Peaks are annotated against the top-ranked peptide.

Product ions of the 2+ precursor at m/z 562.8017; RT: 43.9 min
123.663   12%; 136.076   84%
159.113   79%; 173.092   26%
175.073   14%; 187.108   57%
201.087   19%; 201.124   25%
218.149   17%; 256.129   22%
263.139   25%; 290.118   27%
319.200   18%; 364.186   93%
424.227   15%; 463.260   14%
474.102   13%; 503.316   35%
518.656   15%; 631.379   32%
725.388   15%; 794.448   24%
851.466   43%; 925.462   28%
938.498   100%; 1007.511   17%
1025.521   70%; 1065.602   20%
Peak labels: 218.149 y2 | 319.200 y3 | 503.316 y5 | 631.379 y6 | 794.448 y7 | 851.466 y8 | 938.498 y9 | 1025.521 y10 | 187.108 b2 | 201.124 y2-NH3 | 1007.511 y10-H2O | 256.129 b3-H2O | 159.113 a2 | 173.092 int. TA | 175.073 int. SS | 136.076 Y immonium
Candidate peptides:
  VSSGYQALTAK - very strong, 99%
Modified residues: none; Elemental formula: C49H81N13O17; Precursor mass error: +1.3 ppm; Cleavages seen: 8 of 10; Source protein: Eukaryotic translation initiation factor 2 subunit 2 (BV898_06213, A0A1W0WWU0); Protein positions: 336-346; Observed mass: 1123.589 Da; Order not fixed by the main ion series: A7-L8, A10-K11

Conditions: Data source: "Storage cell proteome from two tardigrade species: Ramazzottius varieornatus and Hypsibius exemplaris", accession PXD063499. Organisms in this study: Ramazzottius varieornatus and Hypsibius exemplaris. Sample conditions: material: storage cells; treatment: starved 48 h. The digestion used trypsin. Fragmentation: HCD; instrument: Orbitrap Exploris 480.